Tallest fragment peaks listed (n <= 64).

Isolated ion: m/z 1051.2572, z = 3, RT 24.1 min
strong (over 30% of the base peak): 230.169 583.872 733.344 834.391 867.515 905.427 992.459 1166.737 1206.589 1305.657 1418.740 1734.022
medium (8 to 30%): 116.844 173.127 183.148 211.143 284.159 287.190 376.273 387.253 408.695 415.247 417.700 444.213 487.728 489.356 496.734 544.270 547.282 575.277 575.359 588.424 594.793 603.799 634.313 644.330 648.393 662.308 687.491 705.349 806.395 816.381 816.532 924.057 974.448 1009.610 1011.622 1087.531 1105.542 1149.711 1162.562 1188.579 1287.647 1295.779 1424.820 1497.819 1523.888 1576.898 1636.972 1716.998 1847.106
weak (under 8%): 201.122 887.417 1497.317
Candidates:
- [+229.1629]-GQC[+57.0215]SATASLTVLPLVEEPPREVVLK[+229.1629]	confident, 99%
Mods: a TMT 6/10/11-plex tag on the N-terminus, carbamidomethylation on C3 and a TMT 6/10/11-plex tag on K25; Formula: C134[13C]8H241N33[15N]2O42S; Calculated monoisotopic mass: 3150.7728 Da; Backbone bonds with an ion: 22 of 24; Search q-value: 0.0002; Observed mass: 3150.750 Da; Residues the ladder does not order: P18-R20
Annotated peaks: 173.13 is internal SL-CO, 183.15 is internal LP-CO, 201.12 is internal SL, 211.14 is internal LP, 230.17 is whole tag, 287.19 is b1, 376.27 is y1, 387.25 is a2, 415.25 is b2, 489.36 is y2, 547.28 is a3, 575.28 is b3, 575.36 is y8-NH3²⁺, 583.87 is y8²⁺, 588.42 is y3, 634.31 is a4, 648.39 is y9²⁺, 662.31 is b4, 687.49 is y4, 705.35 is a5, 733.34 is b5, 806.40 is a6, 816.38 is b6-H2O, 816.53 is y5, 834.39 is b6, 867.52 is y13²⁺, 887.42 is b7-H2O, 905.43 is b7, 924.06 is y14²⁺, 974.45 is b8-H2O, 992.46 is b8, 1087.53 is b9-H2O, 1105.54 is b9, 1149.71 is y8-NH3, 1166.74 is y8, 1188.58 is b10-H2O, 1206.59 is b10, 1287.65 is b11-H2O, 1295.78 is y9, 1305.66 is b11, 1418.74 is b12, 1424.82 is y10, 1523.89 is y11, 1636.97 is y12, 1717.00 is y13-NH3, 1734.02 is y13, 1847.11 is y14

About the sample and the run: Proteins were digested with trypsin. Method used for fragmentation: HCD.